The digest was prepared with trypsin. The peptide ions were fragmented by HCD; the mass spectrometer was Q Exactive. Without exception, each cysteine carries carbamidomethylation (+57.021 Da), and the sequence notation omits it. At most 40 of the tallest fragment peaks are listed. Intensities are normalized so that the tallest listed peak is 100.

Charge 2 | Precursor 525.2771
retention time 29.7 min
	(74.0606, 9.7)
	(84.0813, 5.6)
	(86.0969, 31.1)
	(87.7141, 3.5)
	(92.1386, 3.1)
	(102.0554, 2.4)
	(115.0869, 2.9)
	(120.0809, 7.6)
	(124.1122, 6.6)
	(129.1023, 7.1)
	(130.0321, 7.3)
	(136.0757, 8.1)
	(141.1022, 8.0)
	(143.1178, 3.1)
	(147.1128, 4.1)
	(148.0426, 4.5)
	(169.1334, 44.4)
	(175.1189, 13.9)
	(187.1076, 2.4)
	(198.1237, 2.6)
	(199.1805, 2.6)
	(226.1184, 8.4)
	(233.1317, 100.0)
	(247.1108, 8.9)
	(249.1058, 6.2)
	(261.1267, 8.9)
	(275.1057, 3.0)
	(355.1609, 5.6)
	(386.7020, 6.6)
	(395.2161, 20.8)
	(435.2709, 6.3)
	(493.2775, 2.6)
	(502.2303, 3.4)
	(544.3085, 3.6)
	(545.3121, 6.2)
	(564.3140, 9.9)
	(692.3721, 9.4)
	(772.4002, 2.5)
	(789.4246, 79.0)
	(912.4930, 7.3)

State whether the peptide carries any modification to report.
Yes, as follows: oxidation on M1.

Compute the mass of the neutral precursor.
1048.540 Da, which is the difference m/z − 1.00728 multiplied by 2.

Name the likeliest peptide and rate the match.
M[Oxidation]LPQEFIR
Probability correct: 0.99

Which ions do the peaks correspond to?
175.1189 y(1), 435.2709 y(3), 564.3140 y(4), 692.3721 y(5), 789.4246 y(6), 395.2161 y(6)(2+), 261.1267 b(2), 772.4002 y(6)-NH3, 386.7020 y(6)-NH3(2+), 233.1317 a(2), 493.2775 prec-CH4SO(2+), 198.1237 internal PQ-CO, 226.1184 internal PQ, 355.1609 internal PQE, 502.2303 internal PQEF, 86.0969 immonium L/I, 102.0554 immonium E, 120.0809 immonium F